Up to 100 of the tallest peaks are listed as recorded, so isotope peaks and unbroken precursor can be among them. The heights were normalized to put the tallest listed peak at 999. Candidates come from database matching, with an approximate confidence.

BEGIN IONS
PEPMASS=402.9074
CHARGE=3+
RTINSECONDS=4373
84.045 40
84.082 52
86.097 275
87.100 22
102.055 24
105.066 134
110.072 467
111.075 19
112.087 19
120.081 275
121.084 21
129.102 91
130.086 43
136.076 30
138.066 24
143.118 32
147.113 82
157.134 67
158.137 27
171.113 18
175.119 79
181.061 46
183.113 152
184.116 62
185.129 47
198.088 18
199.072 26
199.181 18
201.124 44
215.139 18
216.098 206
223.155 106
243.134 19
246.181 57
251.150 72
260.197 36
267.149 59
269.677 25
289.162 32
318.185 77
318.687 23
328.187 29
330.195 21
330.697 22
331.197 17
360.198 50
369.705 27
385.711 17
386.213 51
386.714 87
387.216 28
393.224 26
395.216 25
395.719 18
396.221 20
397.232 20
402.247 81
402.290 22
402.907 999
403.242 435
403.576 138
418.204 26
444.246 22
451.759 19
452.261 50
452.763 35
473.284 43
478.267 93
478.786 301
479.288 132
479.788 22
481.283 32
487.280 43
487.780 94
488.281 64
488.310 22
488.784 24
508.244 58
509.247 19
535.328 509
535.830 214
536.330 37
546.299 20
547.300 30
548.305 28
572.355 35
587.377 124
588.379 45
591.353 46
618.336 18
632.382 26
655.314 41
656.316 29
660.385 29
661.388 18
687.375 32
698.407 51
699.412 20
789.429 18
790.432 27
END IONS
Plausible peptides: {"HLIRDVINAR": 0.99}
Elemental formula: C52H91N19O14
Calculated mass: 1205.6993 Da
Mass error: +0.9 ppm
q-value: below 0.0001
Source protein: RNA helicase aquarius (salsa, Q7KSN8)
Protein positions: 1251-1260
Species: Drosophila melanogaster
Observed mass: 1205.700 Da
Residues the ladder does not order: I3-R4
Assigned peaks:
y_1+ 175.12
y_3+ 360.20
y_4+ 473.28
y_5+ 572.36
y_6+ 687.38
y_8++ 478.79
y_9++ 535.33
b_2+ 251.15
b_5++ 318.19
b_8++ 481.28
b_5-NH3+ 618.34
a_2+ 223.16
precursor-NH3+++ 397.23
precursor+++ 402.91
DVI internal 328.19
imm L/I 86.10
imm H 110.07
imm R-NH3 112.09
imm L/I iso1 87.10
imm H iso1 111.08
b_5++ iso1 318.69
precursor+++ iso1 403.24
precursor+++ iso2 403.58
y_8++ iso1 479.29
y_8++ iso2 479.79
y_9++ iso1 535.83
y_9++ iso2 536.33

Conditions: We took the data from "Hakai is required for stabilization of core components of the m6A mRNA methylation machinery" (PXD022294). The sample was prepared from Drosophila melanogaster. Sample conditions: strain: S2R+; material: cells; genotype: control knockdown (lacZ dsRNA). Protein cleavage by trypsin. The spectra come from Q Exactive Plus, and fragmentation was by HCD.